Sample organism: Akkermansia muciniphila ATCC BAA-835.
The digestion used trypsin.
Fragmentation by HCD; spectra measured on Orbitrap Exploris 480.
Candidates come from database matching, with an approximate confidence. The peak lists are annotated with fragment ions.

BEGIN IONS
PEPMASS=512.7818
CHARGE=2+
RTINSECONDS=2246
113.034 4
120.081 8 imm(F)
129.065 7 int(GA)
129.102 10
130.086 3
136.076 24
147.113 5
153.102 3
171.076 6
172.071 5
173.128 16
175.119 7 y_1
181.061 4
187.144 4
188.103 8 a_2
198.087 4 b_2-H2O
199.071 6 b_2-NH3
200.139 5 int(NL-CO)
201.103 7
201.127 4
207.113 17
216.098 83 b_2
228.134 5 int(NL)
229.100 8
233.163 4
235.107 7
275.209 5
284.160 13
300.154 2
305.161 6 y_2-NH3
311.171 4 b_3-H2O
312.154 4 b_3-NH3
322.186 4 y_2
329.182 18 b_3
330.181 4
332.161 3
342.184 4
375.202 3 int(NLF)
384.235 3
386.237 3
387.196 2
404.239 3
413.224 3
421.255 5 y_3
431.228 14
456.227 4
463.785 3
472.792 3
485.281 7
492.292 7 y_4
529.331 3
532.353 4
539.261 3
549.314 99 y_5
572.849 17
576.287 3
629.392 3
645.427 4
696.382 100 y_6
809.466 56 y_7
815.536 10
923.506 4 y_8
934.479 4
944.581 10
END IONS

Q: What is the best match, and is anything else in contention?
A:
- TNLFGAVFR | very strong, 99%
Probably mixed in: YAPMLNTLSLEGLLKEKK, 4+, precursor 512.79. Ions: y_1 147.113, b_2 235.107, y_2 275.209, b_3 332.161, b_5 576.287, y_5 645.427, y_7 815.536, y_8 944.581